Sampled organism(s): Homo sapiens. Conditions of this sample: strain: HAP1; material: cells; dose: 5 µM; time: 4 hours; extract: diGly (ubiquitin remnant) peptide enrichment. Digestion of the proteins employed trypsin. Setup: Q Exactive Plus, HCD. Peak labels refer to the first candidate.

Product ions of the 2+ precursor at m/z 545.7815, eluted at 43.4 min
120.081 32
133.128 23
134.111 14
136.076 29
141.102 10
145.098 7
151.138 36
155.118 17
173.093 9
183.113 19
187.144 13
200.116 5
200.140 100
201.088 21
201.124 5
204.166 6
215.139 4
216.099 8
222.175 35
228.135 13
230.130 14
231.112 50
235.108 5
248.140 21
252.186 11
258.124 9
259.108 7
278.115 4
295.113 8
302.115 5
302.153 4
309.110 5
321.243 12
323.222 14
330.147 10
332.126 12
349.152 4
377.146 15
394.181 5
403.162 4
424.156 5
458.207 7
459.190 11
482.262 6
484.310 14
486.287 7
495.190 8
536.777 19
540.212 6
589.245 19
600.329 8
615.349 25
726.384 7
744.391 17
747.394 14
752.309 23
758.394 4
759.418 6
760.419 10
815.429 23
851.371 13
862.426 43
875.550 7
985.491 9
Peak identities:
F immonium: 120.08
y1-H2O: 133.13
y1-NH3: 134.11
Y immonium: 136.08
y1: 151.14
int. AE-CO: 173.09
int. AE: 201.09
y2-H2O: 204.17
y2: 222.18
a2: 248.14
b2-H2O: 258.12
b2-NH3: 259.11
int. MY: 295.11
y3: 321.24
b3-NH3: 330.15
int. AEM: 332.13
int. MYV: 394.18
int. EMY: 424.16
b4-H2O: 458.21
b4-NH3: 459.19
y4: 484.31
int. AEMY: 495.19
prec-H2O^2+: 536.78
b5-H2O: 589.25
y5: 615.35
y6-H2O: 726.38
y6: 744.39
b6-H2O: 752.31
y7: 815.43
b7-H2O: 851.37
Likeliest peptide: QFAEMYVAK[Label:2H(4)]
ID confidence: high, 99%
Not ruled out: -
Elemental formula: C50H71[2H]4N11O14S
Precursor error: +1.6 ppm
Share of listed intensity explained: 51%
Backbone bonds with an ion: 7 of 8
Taxon: Homo sapiens
Order taken from the database: Q1-F2